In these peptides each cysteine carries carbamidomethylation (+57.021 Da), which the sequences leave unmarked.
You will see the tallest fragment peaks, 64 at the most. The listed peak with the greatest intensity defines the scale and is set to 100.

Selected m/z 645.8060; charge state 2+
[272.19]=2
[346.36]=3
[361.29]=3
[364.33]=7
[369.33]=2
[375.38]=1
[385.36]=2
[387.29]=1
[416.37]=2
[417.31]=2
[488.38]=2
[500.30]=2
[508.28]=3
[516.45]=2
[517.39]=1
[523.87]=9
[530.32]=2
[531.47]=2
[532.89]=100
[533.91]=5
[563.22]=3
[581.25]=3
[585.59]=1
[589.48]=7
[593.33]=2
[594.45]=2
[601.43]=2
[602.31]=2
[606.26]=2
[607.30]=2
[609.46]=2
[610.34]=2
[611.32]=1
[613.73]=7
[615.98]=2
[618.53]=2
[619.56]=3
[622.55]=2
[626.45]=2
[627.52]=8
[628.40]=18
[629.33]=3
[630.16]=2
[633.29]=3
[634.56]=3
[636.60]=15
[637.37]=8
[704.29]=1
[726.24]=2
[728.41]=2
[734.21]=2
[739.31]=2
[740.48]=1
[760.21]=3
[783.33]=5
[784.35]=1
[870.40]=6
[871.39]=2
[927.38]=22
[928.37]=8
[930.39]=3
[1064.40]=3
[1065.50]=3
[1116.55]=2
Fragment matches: 361.29 [y3+]; 563.22 [y5+]; 783.33 [y7+]; 870.40 [y8+]; 927.38 [y9+]; 1064.40 [y10+]; 532.89 [y10++]; 364.33 [b3+]; 508.28 [b5+]; 728.41 [b7+]; 930.39 [b9+]; 272.19 [y2-H2O+]; 523.87 [y10-H2O++]; 346.36 [b3-H2O+]; 636.60 [precursor-H2O++]; 784.35 [y7+ iso1]; 871.39 [y8+ iso1]; 928.37 [y9+ iso1]; 1065.50 [y10+ iso1]
Candidate sequences:
- IIHGSGYSDADR: almost certain, 99%
Mods: none
Intensity explained: 61%
Backbone bonds with an ion: 6 of 11
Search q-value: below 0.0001
From protein: Guanine nucleotide-binding protein subunit alpha (CGI_10011708, K1QAV0)
Taxon: Magallana gigas

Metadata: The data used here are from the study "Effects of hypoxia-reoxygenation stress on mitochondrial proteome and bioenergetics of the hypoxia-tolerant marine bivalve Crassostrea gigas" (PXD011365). The sample material stems from Magallana gigas. Experimental condition: material: gill mitochondria; extract: phosphoprotein-enriched mitochondrial proteins. Enzyme used for proteolysis: trypsin. MS2 resolution: low (0.5 m/z tolerance).